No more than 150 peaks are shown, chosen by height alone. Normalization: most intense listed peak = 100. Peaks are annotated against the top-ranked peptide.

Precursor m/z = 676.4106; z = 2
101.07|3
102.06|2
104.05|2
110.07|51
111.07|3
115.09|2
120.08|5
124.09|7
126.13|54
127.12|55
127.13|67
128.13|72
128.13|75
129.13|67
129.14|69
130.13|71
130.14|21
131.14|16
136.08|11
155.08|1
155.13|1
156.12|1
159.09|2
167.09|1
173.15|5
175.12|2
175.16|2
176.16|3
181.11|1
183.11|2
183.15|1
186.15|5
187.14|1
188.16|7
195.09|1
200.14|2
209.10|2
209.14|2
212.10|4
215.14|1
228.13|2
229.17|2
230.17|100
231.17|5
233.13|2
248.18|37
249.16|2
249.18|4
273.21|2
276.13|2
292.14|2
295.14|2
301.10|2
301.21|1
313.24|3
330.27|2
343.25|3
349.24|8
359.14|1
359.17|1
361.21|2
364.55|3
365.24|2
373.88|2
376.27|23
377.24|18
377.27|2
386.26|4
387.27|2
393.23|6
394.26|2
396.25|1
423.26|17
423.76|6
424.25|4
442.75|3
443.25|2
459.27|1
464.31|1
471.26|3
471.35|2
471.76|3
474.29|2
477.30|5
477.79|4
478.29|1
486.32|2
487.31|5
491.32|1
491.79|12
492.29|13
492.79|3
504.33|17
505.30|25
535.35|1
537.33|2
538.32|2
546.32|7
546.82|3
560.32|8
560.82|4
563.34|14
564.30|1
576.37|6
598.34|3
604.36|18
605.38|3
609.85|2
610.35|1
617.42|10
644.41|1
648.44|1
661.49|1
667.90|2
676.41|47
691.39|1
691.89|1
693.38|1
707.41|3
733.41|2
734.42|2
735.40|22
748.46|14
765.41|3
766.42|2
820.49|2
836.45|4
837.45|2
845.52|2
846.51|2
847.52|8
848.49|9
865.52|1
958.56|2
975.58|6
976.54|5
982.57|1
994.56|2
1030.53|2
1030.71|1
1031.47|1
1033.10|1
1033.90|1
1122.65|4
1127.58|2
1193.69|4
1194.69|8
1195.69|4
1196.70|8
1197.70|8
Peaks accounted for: y1 +K[TMT6plex] 376.27 | y2 +Q 504.33 | y3 +I 617.42 | y4 +M 748.46 | y5 +V 847.52 | y6 +Q 975.58 | b1 +[TMT6plex]-F 377.24 | b2 +Q 505.30 | b3 +V 604.36 | b4 +M 735.40 | b5 +I 848.49 | b6 +Q 976.54 | y2-H2O 486.32 | y2-NH3 487.31 | y6-NH3 958.56 | a1 349.24 | a2 477.30 | a3 576.37 | a4 707.41 | a5 820.49 | prec-NH3 2+ 667.90 | prec 2+ 676.41 | internal-QVM 359.17 | Imm-Q 101.07 | Imm-M 104.05 | Imm-F 120.08 | cleaved tag 230.17 | reporter 126.13 | reporter 127.12 | reporter 127.13 | reporter 128.13 | reporter 128.13 | reporter 129.13 | reporter 129.14 | reporter 130.13 | reporter 130.14 | reporter 131.14 | cleaved tag 13C 231.17
Likeliest peptide: [TMT6plex]-FQVMIQK[TMT6plex]
Confidence: confident
Mods: a TMT 6/10/11-plex tag on the N-terminus and a TMT 6/10/11-plex tag on K7
Formula: C57[13C]8H108N12[15N]2O14S
Theoretical neutral mass: 1350.8099 Da
Explained intensity: 69%
Residues the ladder does not order: none

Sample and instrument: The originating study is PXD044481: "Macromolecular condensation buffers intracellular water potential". Organism of origin: Mus musculus. Recorded for this sample: material: primary lung fibroblasts; tmt channels: control, hypoosmotic, hyperosmotic, low temperature, high temperature (duplicates) mixed in one run. enzyme=trypsin. MS2 spectra: HCD, acquired on Q Exactive.